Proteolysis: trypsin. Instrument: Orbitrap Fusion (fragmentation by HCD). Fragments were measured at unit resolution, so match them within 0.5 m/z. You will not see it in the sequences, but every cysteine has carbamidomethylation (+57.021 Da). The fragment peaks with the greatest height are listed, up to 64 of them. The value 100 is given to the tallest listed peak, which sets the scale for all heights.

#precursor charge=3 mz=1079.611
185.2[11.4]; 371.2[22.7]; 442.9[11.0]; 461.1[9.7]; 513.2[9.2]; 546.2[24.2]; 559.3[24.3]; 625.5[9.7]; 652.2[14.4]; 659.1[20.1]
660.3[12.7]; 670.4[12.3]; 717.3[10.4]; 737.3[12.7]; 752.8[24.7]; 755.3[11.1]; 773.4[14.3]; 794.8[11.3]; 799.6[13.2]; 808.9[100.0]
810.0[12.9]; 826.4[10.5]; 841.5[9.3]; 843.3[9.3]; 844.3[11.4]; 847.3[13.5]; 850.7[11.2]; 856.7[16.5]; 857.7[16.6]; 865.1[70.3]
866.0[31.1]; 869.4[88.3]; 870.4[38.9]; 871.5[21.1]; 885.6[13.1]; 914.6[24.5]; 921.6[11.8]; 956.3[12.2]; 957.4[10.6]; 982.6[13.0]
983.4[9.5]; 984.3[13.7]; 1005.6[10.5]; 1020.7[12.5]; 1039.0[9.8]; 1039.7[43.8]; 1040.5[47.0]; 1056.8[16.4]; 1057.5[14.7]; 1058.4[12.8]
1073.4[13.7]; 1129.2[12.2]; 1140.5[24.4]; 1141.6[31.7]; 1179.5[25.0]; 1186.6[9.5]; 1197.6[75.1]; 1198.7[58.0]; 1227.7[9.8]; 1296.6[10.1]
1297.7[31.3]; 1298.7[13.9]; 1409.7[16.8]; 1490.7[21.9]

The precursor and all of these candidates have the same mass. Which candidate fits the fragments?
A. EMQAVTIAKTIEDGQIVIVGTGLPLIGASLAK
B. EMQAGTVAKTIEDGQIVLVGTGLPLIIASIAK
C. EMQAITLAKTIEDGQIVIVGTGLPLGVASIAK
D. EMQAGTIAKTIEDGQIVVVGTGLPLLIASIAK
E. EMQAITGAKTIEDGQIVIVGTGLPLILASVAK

Answer: A
Series b and y, matched ions: 20 for A, 3 for B, 4 for C, 4 for D and 4 for E.

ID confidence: 99%
Ions assigned:
546.2: y6
559.3: b5
659.1: y7
773.4: b7
808.9: b15 2+
826.4: b8-H2O
844.3: b8
865.1: b16 2+
869.4: y9
870.4: y9 isotope
914.6: b17 2+
982.6: y10
1020.7: b19 2+
1039.7: y11
1040.5: b20-NH3 2+ or b20-H2O 2+
1073.4: b10
1140.5: y12
1179.5: y13-H2O
1186.6: b11
1197.6: y13
1198.7: y13 isotope
1296.6: y14
1409.7: y15